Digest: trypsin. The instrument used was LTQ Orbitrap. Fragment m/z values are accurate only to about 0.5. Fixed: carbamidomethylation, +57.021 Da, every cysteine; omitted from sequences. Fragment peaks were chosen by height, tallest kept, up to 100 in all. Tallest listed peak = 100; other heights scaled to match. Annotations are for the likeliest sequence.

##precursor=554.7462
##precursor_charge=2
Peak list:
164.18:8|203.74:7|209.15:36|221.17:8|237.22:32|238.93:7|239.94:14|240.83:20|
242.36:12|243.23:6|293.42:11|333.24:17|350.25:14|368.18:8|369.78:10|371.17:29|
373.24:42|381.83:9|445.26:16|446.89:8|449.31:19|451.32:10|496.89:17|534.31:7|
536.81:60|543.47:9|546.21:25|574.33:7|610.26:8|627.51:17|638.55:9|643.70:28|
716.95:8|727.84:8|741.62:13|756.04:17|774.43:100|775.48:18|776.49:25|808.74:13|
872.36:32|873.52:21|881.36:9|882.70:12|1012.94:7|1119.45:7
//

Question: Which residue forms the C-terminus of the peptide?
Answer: K, lysine.

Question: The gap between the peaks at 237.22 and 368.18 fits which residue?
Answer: gap=130.96; residue=methionine (M); residue mass=131.04

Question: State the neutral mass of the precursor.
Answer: That works out to 1107.478 Da: (m/z − 1.00728) × 2.

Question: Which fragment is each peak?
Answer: y3 at 333.24; y6 at 741.62; y6^2 at 371.17; y7 at 872.36; b2 at 237.22; b3 at 368.18; b6 at 776.49; y7-H3PO4 at 774.43; b3-H2O at 350.25; b4-H3PO4 at 451.32; a2 at 209.15; y7-H3PO4 iso1 at 775.48

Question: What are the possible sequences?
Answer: HVMT(ph)NLGEK - 99%